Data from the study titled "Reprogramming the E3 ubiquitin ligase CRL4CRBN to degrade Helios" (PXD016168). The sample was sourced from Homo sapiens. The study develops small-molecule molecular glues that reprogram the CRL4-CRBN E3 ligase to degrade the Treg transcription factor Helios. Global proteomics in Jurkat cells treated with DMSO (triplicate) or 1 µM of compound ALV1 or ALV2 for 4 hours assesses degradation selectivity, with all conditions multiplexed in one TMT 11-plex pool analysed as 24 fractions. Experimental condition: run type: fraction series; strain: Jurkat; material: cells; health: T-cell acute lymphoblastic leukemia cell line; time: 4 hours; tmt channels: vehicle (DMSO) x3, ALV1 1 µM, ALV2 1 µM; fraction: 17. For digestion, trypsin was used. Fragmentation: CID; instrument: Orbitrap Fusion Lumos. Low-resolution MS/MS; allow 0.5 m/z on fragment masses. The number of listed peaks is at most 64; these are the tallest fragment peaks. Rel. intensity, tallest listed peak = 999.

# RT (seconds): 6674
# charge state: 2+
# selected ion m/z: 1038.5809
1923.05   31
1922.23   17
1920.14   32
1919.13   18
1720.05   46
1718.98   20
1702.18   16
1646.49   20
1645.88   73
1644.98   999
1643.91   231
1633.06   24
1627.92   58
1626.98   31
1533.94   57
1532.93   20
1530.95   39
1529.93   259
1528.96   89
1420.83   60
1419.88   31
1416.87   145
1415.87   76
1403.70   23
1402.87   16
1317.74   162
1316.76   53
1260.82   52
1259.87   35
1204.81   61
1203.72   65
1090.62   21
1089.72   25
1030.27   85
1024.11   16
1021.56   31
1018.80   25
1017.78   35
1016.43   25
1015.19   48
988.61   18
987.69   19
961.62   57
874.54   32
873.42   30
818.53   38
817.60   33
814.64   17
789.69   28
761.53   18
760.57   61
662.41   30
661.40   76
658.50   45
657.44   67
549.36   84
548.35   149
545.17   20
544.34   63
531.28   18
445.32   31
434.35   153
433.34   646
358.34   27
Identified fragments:
ion	m/z
y2	433.34
y2 iso1	434.35
b2	445.32
b3	544.34
b3 iso1	545.17
y3	548.35
b4	657.44
y4	661.40
y4 iso1	662.41
y5	760.57
y5 iso1	761.53
b5	817.60
b6	874.54
b7	961.62
y7	987.69
b8	1089.72
b8 iso1	1090.62
b9	1203.72
b9 iso1	1204.81
y10	1259.87
b10	1316.76
b11	1415.87
y11	1419.88
b12	1528.96
y12	1532.93
b13-NH3	1626.98
b13	1643.91
y14	1718.98
Putative peptide: [TMT6plex]-QSVLC[Carbamidomethyl]GSQNIVLN[Deamidated]GK[TMT6plex], confident
Chemical formula: C83[13C]8H156N22[15N]2O28S
Calculated monoisotopic mass: 2075.1451 Da
Mass error: +1.0 ppm
Bonds covered: 13 of 14
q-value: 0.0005
Source protein: Dynactin subunit 5 (DCTN5, Q9BTE1)
Order not shown by the fragments: G14-K15